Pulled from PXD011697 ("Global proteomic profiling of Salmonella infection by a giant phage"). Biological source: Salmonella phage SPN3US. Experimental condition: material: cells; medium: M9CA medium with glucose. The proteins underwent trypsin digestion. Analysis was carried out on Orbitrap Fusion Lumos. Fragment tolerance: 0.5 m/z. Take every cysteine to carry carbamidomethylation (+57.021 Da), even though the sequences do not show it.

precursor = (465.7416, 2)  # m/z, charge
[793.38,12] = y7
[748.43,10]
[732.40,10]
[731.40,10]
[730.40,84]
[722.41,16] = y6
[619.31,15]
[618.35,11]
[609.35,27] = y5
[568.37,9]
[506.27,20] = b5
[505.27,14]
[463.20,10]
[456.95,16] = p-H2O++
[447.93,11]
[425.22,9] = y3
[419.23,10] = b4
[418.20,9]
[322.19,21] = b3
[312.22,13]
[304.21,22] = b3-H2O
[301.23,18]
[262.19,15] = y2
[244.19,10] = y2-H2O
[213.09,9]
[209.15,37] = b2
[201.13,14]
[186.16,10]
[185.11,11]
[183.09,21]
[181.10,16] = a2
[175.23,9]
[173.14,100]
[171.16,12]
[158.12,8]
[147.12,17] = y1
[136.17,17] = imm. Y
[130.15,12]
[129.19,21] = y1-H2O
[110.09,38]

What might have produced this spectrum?
HALPSYDK
Probability: 90%

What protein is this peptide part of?
Putative virion structural protein 4 (SPN3US_0050, G5DEE3), residues 118 to 125.

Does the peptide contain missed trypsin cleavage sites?
Zero missed sites.